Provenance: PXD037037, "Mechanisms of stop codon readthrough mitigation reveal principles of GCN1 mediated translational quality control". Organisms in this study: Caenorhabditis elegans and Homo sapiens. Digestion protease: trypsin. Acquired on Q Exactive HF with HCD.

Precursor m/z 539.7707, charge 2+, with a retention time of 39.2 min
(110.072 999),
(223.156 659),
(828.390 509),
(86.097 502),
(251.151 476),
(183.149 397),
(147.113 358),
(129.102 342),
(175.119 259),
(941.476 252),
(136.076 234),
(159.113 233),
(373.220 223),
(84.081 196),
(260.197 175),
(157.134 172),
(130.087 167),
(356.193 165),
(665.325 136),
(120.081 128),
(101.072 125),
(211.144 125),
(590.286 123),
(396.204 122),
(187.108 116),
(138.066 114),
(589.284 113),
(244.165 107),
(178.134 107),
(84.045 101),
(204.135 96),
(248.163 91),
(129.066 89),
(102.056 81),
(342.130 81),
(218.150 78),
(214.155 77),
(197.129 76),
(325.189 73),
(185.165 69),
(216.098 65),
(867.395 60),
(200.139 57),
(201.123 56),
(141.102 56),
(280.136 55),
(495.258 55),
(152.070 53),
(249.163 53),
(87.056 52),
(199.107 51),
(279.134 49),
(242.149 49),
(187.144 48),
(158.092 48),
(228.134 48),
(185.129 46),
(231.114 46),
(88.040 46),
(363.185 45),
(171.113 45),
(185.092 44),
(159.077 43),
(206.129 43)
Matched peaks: 175.119 [y1], 373.220 [y3], 665.325 [y5], 828.390 [y6], 941.476 [y7], 251.151 [b2], 158.092 [y1-NH3], 356.193 [y3-NH3], 396.204 [b3-H2O], 280.136 [b4-H2O 2+], 223.156 [a2], 171.113 [int PT-CO], 199.107 [int PT], 84.045 [imm. E-H2O], 86.097 [imm. L/I], 102.056 [imm. E], 110.072 [imm. H], 136.076 [imm. Y]
Putative peptide: HLYYEPTR
Assignment confidence: very strong
Other possibilities: none close
Calculated mass: 1077.5243 Da
Explained intensity: 50%
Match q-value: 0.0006
From protein: FERM domain-containing protein (frm-4, H2KYZ7)
Position in protein: 650-657
Residues whose order the peaks leave open: Y4-E5, P6-T7